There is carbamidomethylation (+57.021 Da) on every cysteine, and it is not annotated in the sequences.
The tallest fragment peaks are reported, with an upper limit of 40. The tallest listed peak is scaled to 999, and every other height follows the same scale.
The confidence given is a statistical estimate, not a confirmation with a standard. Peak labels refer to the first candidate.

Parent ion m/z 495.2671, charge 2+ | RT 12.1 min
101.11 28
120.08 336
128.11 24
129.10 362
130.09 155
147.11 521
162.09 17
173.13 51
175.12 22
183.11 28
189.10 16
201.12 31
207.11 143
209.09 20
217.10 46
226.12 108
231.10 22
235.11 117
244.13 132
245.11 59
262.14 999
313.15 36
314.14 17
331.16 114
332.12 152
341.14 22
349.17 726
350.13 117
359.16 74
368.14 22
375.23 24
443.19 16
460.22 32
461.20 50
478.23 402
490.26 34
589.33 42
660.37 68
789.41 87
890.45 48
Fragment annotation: 175.12 -> y1 | 375.23 -> y3 | 490.26 -> y4 | 589.33 -> y5 | 660.37 -> y6 | 789.41 -> y7 | 890.45 -> y8 | 201.12 -> b2 | 183.11 -> b2-H2O | 173.13 -> a2
Suggested sequence: VTEAVDVTR, good, 90%
PTMs: none | Elemental formula: C41H72N12O16 | Theoretical neutral mass: 988.5189 Da | Precursor error: +0.7 ppm | Intensity explained: 8% | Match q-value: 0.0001 | Measured neutral mass: 988.520 Da

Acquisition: The sample was digested using trypsin. The spectra were recorded on Orbitrap Exploris 480.